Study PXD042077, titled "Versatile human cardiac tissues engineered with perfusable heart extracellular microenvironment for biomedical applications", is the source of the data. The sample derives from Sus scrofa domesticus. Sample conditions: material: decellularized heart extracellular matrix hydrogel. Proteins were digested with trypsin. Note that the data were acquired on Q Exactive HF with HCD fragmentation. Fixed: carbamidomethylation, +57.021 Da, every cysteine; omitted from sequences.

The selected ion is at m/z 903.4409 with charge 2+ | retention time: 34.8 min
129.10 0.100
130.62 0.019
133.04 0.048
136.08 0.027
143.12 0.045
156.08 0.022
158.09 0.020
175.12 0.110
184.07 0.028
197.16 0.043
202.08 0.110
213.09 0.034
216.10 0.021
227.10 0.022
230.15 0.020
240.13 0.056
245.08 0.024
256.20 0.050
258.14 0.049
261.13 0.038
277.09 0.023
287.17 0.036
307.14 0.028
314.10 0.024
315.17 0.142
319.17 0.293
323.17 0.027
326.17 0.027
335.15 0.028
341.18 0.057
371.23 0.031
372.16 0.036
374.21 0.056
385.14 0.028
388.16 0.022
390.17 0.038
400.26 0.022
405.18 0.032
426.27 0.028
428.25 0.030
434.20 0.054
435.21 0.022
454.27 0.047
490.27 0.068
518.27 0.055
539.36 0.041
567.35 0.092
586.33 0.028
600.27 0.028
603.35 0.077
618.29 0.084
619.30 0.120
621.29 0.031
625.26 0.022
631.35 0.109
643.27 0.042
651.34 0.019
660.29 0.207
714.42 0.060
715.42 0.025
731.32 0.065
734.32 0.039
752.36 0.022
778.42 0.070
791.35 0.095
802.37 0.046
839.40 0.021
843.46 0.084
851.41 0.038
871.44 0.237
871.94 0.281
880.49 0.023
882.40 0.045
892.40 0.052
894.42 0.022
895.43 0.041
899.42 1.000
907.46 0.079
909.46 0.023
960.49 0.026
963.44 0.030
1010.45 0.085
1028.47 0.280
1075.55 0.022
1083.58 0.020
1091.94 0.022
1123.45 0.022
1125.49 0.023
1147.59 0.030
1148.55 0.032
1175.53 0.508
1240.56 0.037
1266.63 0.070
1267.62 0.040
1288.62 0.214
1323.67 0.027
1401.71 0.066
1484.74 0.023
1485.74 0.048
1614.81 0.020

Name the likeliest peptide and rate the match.
  KEM[Oxidation]LLFEPAAPEDSGR [0.99]

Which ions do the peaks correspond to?
  899.42 y9
  1175.53 y11
  319.17 y3
  871.94 p-CH4SO²⁺ isotope
  1028.47 y10
  871.44 p-CH4SO²⁺
  1288.62 y12
  660.29 y6
  175.12 y1
  631.35 b5
  567.35 b5-CH4SO
  1010.45 y10-H2O
  843.46 b7-CH4SO
  907.46 b7
  603.35 a5
  778.42 b6
  490.27 a4
  1401.71 y13
  714.42 b6-CH4SO
  341.18 b3-CH4SO
  240.13 b2-H2O
  374.21 int(M[Oxidation]LL)
  518.27 b4
  434.20 y4
  258.14 b2
  454.27 b4-CH4SO
  802.37 y8
  882.40 y9-NH3
  643.27 y6-NH3
  390.17 int(EM[Oxidation]L)
  261.13 int(M[Oxidation]L)
  372.16 int(EM[Oxidation]L-H2O)
  405.18 b3
  245.08 int(ED)
  1484.74 y14-CH4SO
  277.09 int(EM[Oxidation])
  1075.55 b9
  227.10 int(EP)
  388.16 b3-NH3
  839.40 y15²⁺
  158.09 y1-NH3
  230.15 a2

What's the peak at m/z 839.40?
Peak at m/z 839.40, assigned y15²⁺: the last 15 residues (EMLLFEPAAPEDSGR), charge 2+.

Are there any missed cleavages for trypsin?
1 missed, following K1.